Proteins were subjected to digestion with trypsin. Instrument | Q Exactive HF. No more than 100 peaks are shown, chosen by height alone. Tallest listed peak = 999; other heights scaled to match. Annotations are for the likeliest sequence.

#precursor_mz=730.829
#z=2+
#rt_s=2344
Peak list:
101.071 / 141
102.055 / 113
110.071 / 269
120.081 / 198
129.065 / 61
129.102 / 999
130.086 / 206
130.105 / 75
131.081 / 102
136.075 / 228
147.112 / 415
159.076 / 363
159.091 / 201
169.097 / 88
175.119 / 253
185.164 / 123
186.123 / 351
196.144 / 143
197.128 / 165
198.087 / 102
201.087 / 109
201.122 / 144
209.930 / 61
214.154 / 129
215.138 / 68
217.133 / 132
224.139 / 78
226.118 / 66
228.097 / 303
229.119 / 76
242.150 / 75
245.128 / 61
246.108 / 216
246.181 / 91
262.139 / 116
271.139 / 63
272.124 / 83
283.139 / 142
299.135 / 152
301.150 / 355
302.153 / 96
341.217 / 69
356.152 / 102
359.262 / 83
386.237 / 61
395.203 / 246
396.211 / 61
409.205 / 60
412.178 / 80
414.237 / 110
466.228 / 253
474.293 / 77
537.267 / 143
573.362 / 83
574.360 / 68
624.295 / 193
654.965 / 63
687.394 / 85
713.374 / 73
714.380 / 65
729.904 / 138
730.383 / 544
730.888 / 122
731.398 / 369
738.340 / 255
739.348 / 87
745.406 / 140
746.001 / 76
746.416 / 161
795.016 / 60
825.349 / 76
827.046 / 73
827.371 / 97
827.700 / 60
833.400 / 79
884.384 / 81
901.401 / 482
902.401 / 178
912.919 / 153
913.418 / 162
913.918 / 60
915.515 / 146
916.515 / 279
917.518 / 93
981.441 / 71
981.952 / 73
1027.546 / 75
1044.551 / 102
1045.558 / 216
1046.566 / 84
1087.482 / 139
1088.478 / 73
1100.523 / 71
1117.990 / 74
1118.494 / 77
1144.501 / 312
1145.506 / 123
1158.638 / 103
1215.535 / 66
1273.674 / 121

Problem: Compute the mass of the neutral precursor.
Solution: 1459.643 Da. Working: subtract the proton mass 1.00728 from the m/z, then multiply by 2.

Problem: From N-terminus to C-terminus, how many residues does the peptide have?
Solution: 14 residues.

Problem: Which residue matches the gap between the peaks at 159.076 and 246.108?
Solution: The match is serine (S): gap 87.032, residue mass 87.032.

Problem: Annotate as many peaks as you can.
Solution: 120.081 = imm. F, 129.102 = y1-H2O, 130.086 = y1-NH3, 130.105 = y1-H2O M+1, 131.081 = a2, 136.075 = imm. Y, 147.112 = y1, 159.076 = b2, 159.091 = imm. W, 228.097 = b3-H2O, 246.108 = b3, 262.139 = y2, 299.135 = b4-H2O, 356.152 = b5-H2O, 409.205 = y3, 466.228 = y4, 537.267 = y5, 624.295 = y6, 738.340 = y7, 739.348 = y7 M+1, 901.401 = y8, 902.401 = y8 M+1, 1087.482 = y9, 1088.478 = y9 M+1, 1144.501 = y10, 1145.506 = y10 M+1, 1215.535 = y11

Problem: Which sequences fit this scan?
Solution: TGSAGWYNSAGFDK
Confidence: high, 99%